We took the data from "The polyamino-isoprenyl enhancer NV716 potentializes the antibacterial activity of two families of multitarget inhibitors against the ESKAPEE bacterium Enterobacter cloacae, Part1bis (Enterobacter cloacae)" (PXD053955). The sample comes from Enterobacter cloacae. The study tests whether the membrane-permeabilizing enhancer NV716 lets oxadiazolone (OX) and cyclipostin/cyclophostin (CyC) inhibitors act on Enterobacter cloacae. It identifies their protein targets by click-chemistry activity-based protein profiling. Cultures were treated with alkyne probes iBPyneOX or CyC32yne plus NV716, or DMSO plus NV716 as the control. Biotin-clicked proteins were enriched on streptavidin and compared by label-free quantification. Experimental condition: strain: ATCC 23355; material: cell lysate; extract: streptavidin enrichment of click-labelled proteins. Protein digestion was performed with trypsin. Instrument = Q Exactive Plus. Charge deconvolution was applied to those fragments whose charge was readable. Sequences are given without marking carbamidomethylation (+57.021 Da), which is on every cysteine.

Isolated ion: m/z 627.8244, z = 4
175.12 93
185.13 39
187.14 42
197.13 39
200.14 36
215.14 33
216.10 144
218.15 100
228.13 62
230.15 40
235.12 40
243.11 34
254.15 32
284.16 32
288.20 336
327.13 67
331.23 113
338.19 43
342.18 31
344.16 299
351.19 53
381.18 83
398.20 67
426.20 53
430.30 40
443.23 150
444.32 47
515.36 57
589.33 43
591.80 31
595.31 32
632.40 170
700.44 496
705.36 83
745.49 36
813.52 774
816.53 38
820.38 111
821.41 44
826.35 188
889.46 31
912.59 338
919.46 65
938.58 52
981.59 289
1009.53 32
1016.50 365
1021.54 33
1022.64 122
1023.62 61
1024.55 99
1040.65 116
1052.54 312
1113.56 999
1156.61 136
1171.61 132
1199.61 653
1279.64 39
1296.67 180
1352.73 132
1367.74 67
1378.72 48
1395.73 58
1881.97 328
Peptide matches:
#1 GHRPGVK[Carbamyl]GGYFPVPPVDSSQDIR, 0.85
Elemental formula: C111H170N34O33; Calculated mass: 2507.2670 Da; Bond coverage: 11 of 22
Fragment assignments: 175.12 [y1+], 254.15 [internal PGV], 288.20 [y2+], 351.19 [b3+], 591.80 [b11-NH3++], 705.36 [y6+], 820.38 [y7+], 919.46 [y8+], 1016.50 [y9+], 1024.55 [a10+], 1052.54 [b10+], 1113.56 [y10+], 1171.61 [a11+], 1199.61 [b11+], 1279.64 [b12-NH3+], 1296.67 [b12+], 1367.74 [a13+], 1378.72 [b13-NH3+], 1395.73 [b13+]